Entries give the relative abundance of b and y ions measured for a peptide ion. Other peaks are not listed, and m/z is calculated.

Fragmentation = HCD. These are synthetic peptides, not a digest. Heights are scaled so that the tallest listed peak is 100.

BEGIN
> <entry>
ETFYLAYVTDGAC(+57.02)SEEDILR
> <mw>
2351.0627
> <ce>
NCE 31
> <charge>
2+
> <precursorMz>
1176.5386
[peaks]
175.119/15.00 "y1"
231.098/7.00 "b2"
288.203/11.00 "y2"
378.166/30.00 "b3"
401.287/21.00 "y3"
516.314/10.00 "y4"
541.229/22.00 "b4"
645.357/12.00 "y5"
654.313/14.00 "b5"
725.350/29.00 "b6"
774.399/8.00 "y6"
861.431/18.01 "y7"
888.414/14.00 "b7"
987.482/4.00 "b8"
1021.462/34.01 "y8"
1092.499/11.00 "y9"
1149.521/72.02 "y10"
1264.547/40.99 "y11"
1365.595/100.00 "y12"
1464.663/46.00 "y13"
1627.727/32.01 "y14"
1698.764/20.00 "y15"
END

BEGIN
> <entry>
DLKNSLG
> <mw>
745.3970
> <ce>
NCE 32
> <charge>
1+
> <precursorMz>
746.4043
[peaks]
229.118/17.00 "b2"
357.213/34.01 "b3"
471.256/100.00 "b4"
518.293/72.02 "y5"
558.288/75.98 "b5"
631.377/17.00 "y6"
671.372/45.00 "b6"
END

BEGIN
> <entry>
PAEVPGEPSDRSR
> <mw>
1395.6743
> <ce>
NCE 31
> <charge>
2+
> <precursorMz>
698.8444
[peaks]
169.097/22.22 "b2"
298.140/100.00 "b3"
397.208/55.57 "b4"
418.252/44.43 "y3"
500.744/66.65 "y9^2+"
550.278/77.78 "y10^2+"
614.799/11.11 "y11^2+"
650.318/11.11 "y12^2+"
680.325/22.22 "b7"
717.364/33.33 "y6"
1000.481/66.65 "y9"
END

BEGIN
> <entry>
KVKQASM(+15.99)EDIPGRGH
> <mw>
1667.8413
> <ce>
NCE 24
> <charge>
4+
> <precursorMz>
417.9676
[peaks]
156.077/9.52 "y1"
228.171/4.76 "b2"
262.140/83.35 "y5^2+"
318.682/30.96 "y6^2+"
345.171/7.14 "b9^3+"
372.170/2.38 "y10^3+"
395.218/4.76 "b7^2+"
415.217/7.14 "b11^3+"
426.221/16.66 "y4"
440.717/4.76 "y8^2+"
459.739/7.14 "b8^2+"
481.233/11.90 "y13^3+"
514.256/21.42 "y14^3+"
517.253/85.69 "b9^2+"
523.274/100.00 "y5"
557.751/4.76 "y10^2+"
573.795/9.52 "b10^2+"
636.358/2.38 "y6"
END

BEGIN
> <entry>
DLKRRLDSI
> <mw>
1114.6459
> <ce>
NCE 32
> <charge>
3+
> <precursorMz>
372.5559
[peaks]
132.102/14.00 "y1"
219.134/2.00 "y2"
229.118/3.00 "b2"
335.211/16.00 "b5^2+"
391.753/39.99 "b6^2+"
444.275/30.00 "y7^2+"
449.267/100.00 "b7^2+"
492.783/17.00 "b8^2+"
500.817/9.00 "y8^2+"
END

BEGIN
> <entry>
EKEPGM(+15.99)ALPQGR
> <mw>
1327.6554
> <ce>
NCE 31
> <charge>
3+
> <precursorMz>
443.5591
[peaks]
175.119/3.00 "y1"
229.130/10.00 "y4^2+"
232.140/2.00 "y2"
360.199/4.00 "y3"
380.171/1.00 "b7^2+"
387.187/1.00 "b3"
457.252/100.00 "y4"
541.262/2.00 "b5"
570.336/4.00 "y5"
641.373/5.00 "y6"
688.297/2.00 "b6"
759.334/7.00 "b7"
END

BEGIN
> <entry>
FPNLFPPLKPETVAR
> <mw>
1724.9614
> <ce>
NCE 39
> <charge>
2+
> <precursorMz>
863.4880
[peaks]
175.119/13.00 "y1"
245.128/21.00 "b2"
246.156/2.00 "y2"
345.224/1.00 "y3"
359.171/34.01 "b3"
400.735/1.00 "y7^2+"
446.272/11.00 "y4"
472.255/13.00 "b4"
505.803/5.00 "y9^2+"
554.330/13.00 "y10^2+"
575.315/3.00 "y5"
672.367/33.01 "y6"
800.462/9.00 "y7"
913.547/6.00 "y8"
1010.599/27.00 "y9"
1107.652/100.00 "y10"
1254.720/17.00 "y11"
1367.805/3.00 "y12"
1481.848/3.00 "y13"
END

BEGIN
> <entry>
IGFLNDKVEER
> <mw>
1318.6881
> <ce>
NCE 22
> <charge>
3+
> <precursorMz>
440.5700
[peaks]
171.113/5.00 "b2"
304.162/2.00 "y2"
318.181/1.00 "b3"
433.204/1.00 "y3"
445.222/4.00 "y7^2+"
501.764/9.00 "y8^2+"
532.273/2.00 "y4"
575.299/26.00 "y9^2+"
603.809/100.00 "y10^2+"
889.437/1.00 "y7"
END

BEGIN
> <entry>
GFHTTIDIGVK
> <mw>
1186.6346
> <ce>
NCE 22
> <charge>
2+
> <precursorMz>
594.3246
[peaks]
147.113/11.29 "y1"
303.203/4.84 "y3"
342.156/32.25 "b3"
416.287/41.94 "y4"
443.204/14.51 "b4"
492.280/100.00 "y9^2+"
531.314/4.84 "y5"
544.251/4.84 "b5"
565.814/4.84 "y10^2+"
644.398/8.06 "y6"
657.336/3.23 "b6"
745.445/24.19 "y7"
772.362/25.81 "b7"
846.493/41.94 "y8"
885.446/3.23 "b8"
942.468/4.84 "b9"
983.552/4.84 "y9"
1041.536/8.06 "b10"
END

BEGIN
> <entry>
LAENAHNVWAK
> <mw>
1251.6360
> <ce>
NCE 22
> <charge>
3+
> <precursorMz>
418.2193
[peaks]
147.113/2.00 "y1"
185.128/11.00 "b2"
218.150/2.00 "y2"
377.703/2.00 "y6^2+"
404.229/2.00 "y3"
413.222/2.00 "y7^2+"
470.243/8.00 "y8^2+"
534.765/52.00 "y9^2+"
570.283/100.00 "y10^2+"
617.341/4.00 "y5"
754.399/3.00 "y6"
825.437/1.00 "y7"
END

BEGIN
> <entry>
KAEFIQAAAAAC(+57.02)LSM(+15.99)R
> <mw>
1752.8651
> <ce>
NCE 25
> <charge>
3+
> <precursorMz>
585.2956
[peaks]
175.119/3.00 "y1"
200.139/2.00 "b2"
322.154/11.00 "y2"
341.654/33.01 "y5^2+"
359.200/14.00 "b6^2+"
377.173/22.00 "y6^2+"
394.719/52.98 "b7^2+"
409.186/52.98 "y3"
412.691/21.00 "y7^2+"
430.237/60.01 "b8^2+"
448.210/13.00 "y8^2+"
465.756/64.01 "b9^2+"
476.250/4.00 "b4"
483.728/3.00 "y9^2+"
501.274/52.00 "b10^2+"
522.270/45.00 "y4"
536.793/20.00 "b11^2+"
589.334/14.00 "b5"
616.808/11.00 "b12^2+"
673.350/3.00 "b13^2+"
682.301/100.00 "y5"
717.393/17.00 "b6"
753.338/93.02 "y6"
788.430/42.99 "b7"
824.375/58.98 "y7"
859.467/42.99 "b8"
895.412/40.99 "y8"
930.504/52.98 "b9"
966.450/8.00 "y9"
1001.541/32.01 "b10"
1037.487/7.00 "y10"
1072.579/16.00 "b11"
1232.609/3.00 "b12"
END

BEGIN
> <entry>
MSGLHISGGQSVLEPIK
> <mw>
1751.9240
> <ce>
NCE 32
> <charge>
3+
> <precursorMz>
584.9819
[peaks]
147.113/24.00 "y1"
219.080/14.00 "b2"
260.197/6.00 "y2"
263.626/1.00 "b5^2+"
276.101/2.00 "b3"
300.192/4.00 "y5^2+"
349.726/1.00 "y6^2+"
357.250/100.00 "y3"
389.185/1.00 "b4"
392.195/1.00 "b8^2+"
420.705/3.00 "b9^2+"
484.735/7.00 "b10^2+"
486.292/18.99 "y4"
526.244/15.00 "b5"
528.251/6.00 "b11^2+"
599.376/70.02 "y5"
639.328/18.01 "b6"
682.880/11.00 "y13^2+"
698.445/25.00 "y6"
767.933/6.00 "y15^2+"
783.382/3.00 "b8"
785.477/48.00 "y7"
811.449/26.00 "y16^2+"
840.403/16.00 "b9"
913.535/2.00 "y8"
968.462/13.00 "b10"
970.557/3.00 "y9"
1027.578/5.00 "y10"
1055.494/9.00 "b11"
1114.610/18.99 "y11"
1154.562/2.00 "b12"
1227.694/7.00 "y12"
END

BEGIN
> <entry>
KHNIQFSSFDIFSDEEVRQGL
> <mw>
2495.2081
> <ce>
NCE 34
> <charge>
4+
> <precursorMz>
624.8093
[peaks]
132.102/22.00 "y1"
189.123/10.00 "y2"
266.161/8.00 "b2"
286.679/1.00 "y5^2+"
311.177/1.00 "b5^2+"
317.182/4.00 "y3"
380.204/6.00 "b3"
384.711/3.00 "b6^2+"
428.227/4.00 "b7^2+"
471.743/7.00 "b8^2+"
473.283/39.99 "y4"
493.288/9.00 "b4"
545.277/4.00 "b9^2+"
572.352/46.00 "y5"
602.791/100.00 "b10^2+"
621.347/10.00 "b5"
659.333/22.00 "b11^2+"
701.394/34.01 "y6"
732.867/4.00 "b12^2+"
768.415/8.00 "b6"
776.383/1.00 "b13^2+"
830.437/18.01 "y7"
833.897/2.00 "b14^2+"
855.447/4.00 "b7"
942.479/4.00 "b8"
945.464/15.00 "y8"
1032.496/21.00 "y9"
1089.548/1.00 "b9"
1179.564/2.00 "y10"
1204.575/12.00 "b10"
1317.659/2.00 "b11"
END

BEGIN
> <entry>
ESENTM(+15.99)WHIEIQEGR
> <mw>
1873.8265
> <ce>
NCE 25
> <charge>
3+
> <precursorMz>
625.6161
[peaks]
217.082/9.00 "b2"
232.140/11.00 "y2"
301.666/3.00 "y5^2+"
361.183/9.00 "y3"
422.730/2.00 "y7^2+"
489.242/18.01 "y4"
491.259/33.01 "y8^2+"
584.299/81.01 "y9^2+"
602.326/21.00 "y5"
657.817/75.98 "y10^2+"
708.340/100.00 "y11^2+"
731.368/25.00 "y6"
765.362/91.99 "y12^2+"
829.883/43.99 "y13^2+"
844.452/17.00 "y7"
873.399/20.00 "y14^2+"
981.511/5.00 "y8"
1167.591/2.00 "y9"
END